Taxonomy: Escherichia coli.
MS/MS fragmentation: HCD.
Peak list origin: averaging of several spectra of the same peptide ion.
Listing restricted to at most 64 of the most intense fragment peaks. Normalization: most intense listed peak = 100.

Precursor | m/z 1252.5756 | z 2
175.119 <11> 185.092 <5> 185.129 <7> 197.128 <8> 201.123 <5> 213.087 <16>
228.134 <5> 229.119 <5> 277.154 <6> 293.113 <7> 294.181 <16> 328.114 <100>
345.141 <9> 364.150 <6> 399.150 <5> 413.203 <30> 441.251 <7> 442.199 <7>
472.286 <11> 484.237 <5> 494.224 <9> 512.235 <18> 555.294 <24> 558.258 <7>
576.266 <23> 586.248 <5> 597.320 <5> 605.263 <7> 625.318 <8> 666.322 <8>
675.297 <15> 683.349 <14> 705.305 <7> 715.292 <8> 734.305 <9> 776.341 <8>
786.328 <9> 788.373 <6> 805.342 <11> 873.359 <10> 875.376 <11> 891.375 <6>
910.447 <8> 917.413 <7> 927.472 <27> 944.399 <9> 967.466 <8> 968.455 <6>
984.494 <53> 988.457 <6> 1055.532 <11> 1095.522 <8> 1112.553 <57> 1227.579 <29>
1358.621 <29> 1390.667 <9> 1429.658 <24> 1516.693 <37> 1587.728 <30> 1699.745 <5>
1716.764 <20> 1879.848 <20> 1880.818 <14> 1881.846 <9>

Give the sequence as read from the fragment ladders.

The precursor ion at m/z 1252.5756 carries charge 2+, so its neutral mass is 2503.137 Da.

y ions, from the C-terminus, starting at water plus a proton (19.018):
y2 294.181: +275.163 = perhaps F + K (order unknown)
y3 441.251: +147.070 = F
y4 555.294: +114.043 = N
y5 683.349: +128.055 = Q
y7 927.472: +244.123 = perhaps F + P, or L/I + M (order unknown)
y8 984.494: +57.022 = G
y9 1055.532: +71.038 = A
y10 1112.553: +57.021 = G
y11 1227.579: +115.026 = D
y12 1358.621: +131.042 = M
y13 1429.658: +71.037 = A
y14 1516.693: +87.035 = S
y15 1587.728: +71.035 = A
y16 1716.764: +129.036 = E
End of the y ladder to MH+: 787.38 = an unread stretch

b ions: N-terminus first, starting mass one proton (1.007):
b2 185.129: +184.122 = perhaps A + L/I (order unknown)
b(n) 512.235: +327.106 = an unread stretch
b(n) 625.318: +113.083 = L/I
b(n) 988.457: +363.139 = an unread stretch

b 625.318 plus y 1716.764 differs from the neutral mass plus two protons by 163.07 = Y

These singly charged ions give only part of the sequence: {184.122}{327.106}LYEASAMDGAG{244.123}QNF{275.163}. Leu and Ile weigh the same, so both are written L.

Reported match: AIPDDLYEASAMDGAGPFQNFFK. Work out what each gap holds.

184.122 Da is AI, whose residues add up to 184.121.
327.106 Da is PDD, whose residues add up to 327.107.
244.123 Da is PF, whose residues add up to 244.121.
275.163 Da is FK, whose residues add up to 275.163.
The whole peptide comes to 2503.137 Da, against 2503.137 measured.

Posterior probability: 99%
Assigned peaks: {"internal PDD": 328.114, "y(10)": 1112.553, "y(8)": 984.494, "y(14)": 1516.693, "y(15)": 1587.728, "y(11)": 1227.579, "y(12)": 1358.621, "y(7)": 927.472, "y(13)": 1429.658, "y(4)": 555.294, "y(17)": 1879.848, "y(16)": 1716.764, "b(5)": 512.235, "internal PD": 213.087, "y(2)": 294.181, "y(5)": 683.349, "y(9)": 1055.532, "b(5)-H2O": 494.224, "b(6)": 625.318, "y(7)-NH3": 910.447, "y(8)-NH3": 967.466, "y(5)-NH3": 666.322, "y(10)-NH3": 1095.522, "b(2)": 185.129, "y(3)": 441.251, "internal YE": 293.113, "b(9)": 988.457, "y(2)-NH3": 277.154, "y(8)-NH3 iso1": 968.455, "internal YEA": 364.150, "a(5)": 484.237, "internal PD-CO": 185.092, "internal DL-CO": 201.123, "a(6)": 597.320, "y(16)-NH3": 1699.745, "internal DL": 229.119}